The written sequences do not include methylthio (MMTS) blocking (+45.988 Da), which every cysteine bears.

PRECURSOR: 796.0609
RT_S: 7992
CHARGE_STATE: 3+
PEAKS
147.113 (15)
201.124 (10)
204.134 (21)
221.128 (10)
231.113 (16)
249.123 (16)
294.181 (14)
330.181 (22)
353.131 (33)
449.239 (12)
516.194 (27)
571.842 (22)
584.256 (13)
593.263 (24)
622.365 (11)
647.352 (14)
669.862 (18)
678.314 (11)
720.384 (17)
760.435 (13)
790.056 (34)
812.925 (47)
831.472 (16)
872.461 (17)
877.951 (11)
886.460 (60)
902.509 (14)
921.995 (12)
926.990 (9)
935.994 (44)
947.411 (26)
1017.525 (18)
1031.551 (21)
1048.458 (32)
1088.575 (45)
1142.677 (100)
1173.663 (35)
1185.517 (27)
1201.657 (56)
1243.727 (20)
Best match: RTELFIAAEGIHTGQFVYCGK
Estimated probability: 99%
Precursor error: -0.0 ppm
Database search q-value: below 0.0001
Neutral mass: 2385.161 Da
Peaks accounted for: 147.113 is y1, 204.134 is y2, 353.131 is y3, 516.194 is y4, 947.411 is y8, 1048.458 is y9, 1185.517 is y10, 593.263 is y10++, 678.314 is y12++, 647.352 is b5, 760.435 is b6, 831.472 is b7, 902.509 is b8, 1031.551 is b9, 1088.575 is b10, 1201.657 is b11, 669.862 is b12++, 720.384 is b13++, 812.925 is b15++, 886.460 is b16++, 935.994 is b17++, 1017.525 is b18++, 584.256 is y10-H2O++, 877.951 is b16-NH3++, 926.990 is b17-H2O++, 1173.663 is a11, 790.056 is p-H2O+++

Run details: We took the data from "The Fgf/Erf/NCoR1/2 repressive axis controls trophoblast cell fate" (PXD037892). Organism(s): Mus musculus. Sample conditions: strain: TSGFP trophoblast stem cell line; material: trophoblast stem cells; genotype: Tbl1x-3xFlag overexpression; treatment: PD0325901; dose: 3 µM; extract: anti-FLAG co-immunoprecipitation of nuclear extract, on-bead digest; method: Orbitrap Fusion Lumos. The peptides result from digestion with trypsin. The fragments were produced by HCD.